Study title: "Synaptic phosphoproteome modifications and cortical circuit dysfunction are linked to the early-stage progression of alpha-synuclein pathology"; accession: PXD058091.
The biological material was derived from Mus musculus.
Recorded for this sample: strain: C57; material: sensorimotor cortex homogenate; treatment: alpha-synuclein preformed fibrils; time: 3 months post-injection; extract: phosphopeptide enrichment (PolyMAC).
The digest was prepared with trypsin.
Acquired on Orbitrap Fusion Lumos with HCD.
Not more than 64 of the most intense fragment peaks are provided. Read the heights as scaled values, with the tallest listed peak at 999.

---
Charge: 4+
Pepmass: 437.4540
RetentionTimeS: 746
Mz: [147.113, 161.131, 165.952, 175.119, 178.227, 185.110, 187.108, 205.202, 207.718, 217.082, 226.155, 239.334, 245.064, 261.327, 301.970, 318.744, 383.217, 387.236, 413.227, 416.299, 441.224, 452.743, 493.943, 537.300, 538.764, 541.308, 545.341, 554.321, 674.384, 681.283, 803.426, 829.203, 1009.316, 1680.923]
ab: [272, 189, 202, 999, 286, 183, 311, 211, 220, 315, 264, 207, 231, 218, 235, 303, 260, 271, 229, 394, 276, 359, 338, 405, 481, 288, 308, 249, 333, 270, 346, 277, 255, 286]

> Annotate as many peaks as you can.
175.119 [y1 +R], 416.299 [y3 +KI], 545.341 [y4 +E], 674.384 [y5 +E], 803.426 [y6 +E], 452.743 [y7++ +T], 538.764 [y9++ +GD]

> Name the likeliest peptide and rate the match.
KHNMC(+57.02)GDTEEEKIR
Confidence: 99%
Lower-ranked matches: none